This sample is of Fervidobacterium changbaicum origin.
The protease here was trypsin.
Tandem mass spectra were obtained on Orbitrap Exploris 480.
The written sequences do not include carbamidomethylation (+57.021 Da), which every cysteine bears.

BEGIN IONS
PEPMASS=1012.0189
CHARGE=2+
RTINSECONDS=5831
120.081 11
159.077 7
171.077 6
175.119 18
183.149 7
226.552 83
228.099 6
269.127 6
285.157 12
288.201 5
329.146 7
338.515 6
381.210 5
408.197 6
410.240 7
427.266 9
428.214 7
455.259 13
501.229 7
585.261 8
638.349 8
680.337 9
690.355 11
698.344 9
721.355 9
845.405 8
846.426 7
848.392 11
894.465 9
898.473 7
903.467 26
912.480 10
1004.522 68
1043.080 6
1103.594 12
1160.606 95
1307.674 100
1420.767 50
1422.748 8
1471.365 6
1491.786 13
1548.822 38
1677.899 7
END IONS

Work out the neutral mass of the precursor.
That works out to 2022.023 Da: (m/z − 1.00728) × 2.

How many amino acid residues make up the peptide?
The peptide is 22 residues long.

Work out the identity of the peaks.
175.119  y1 +R
288.201  y2 +L
690.355  y6
903.467  y9 +GGV
1004.522  y10 +T
1103.594  y11 +V
1160.606  y12 +G
1307.674  y13 +F
1420.767  y14 +L
1491.786  y15 +A
1548.822  y16 +G
159.077  b2 +GT
228.099  b3-18
329.146  b4-18
585.261  b8-18
698.344  b9-18
845.405  b10-18
120.081  imm(F)

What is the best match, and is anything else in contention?
GTSTGAGALFGVTGGVMEAALR
Probability: 99%

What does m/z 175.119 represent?
m/z 175.119 is assigned as y1, that is, the last residue (R), charge 1+.

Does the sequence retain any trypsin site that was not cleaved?
None present.

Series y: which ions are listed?
y1, y2, y6, y9, y10, y11, y12, y13, y14, y15 and y16.

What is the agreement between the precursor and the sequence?
Against the calculated m/z of 1012.0175, the error is +1.4 ppm.